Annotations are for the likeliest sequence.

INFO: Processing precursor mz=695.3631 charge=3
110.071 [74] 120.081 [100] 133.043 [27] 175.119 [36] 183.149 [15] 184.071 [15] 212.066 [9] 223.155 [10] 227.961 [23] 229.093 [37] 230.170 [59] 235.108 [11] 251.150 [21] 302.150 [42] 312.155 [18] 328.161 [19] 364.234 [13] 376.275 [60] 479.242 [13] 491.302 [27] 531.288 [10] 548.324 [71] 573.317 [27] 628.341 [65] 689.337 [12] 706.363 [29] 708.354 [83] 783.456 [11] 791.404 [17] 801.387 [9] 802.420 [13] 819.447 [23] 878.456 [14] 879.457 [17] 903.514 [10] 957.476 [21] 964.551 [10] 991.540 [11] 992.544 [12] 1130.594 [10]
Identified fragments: {"y1+": 376.275, "y2+": 491.302, "y3+": 548.324, "y4+": 708.354, "b2+": 229.093, "b3+": 328.161, "b6+": 706.363, "b7+": 819.447, "b10+": 1130.594, "b2-NH3+": 212.066, "b6-NH3+": 689.337, "b7-NH3+": 802.420, "int LH-CO": 223.155, "int LH": 251.150, "int PVD": 312.155, "int LHL": 364.234, "Imm-H": 110.071, "Imm-F": 120.081, "Imm-C(cam)": 133.043, "tag ion": 230.170}
Suggested sequence: NNVQLHLPVDFVC[+57.0215]GDK[+229.1629]
Confidence: high, 99%
Calculated monoisotopic mass: 2083.0723 Da
Bonds covered: 9 of 15
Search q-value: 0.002
Protein: Phosphoglycerate kinase (Pgk, Q01604)
Protein positions: 274-289
Species: Drosophila melanogaster
Neutral mass: 2083.067 Da

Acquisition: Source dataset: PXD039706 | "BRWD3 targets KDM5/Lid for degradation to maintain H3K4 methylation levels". The sample is from Drosophila melanogaster. Sample conditions: material: embryos; time: 18-24 h after egg laying; extract: anti-HA immunoprecipitation; mixed conditions: BRWD3-HA IP and Oregon-R control IP, 3 replicates each. The proteins underwent trypsin digestion. Spectra were recorded on Orbitrap Fusion using HCD fragmentation.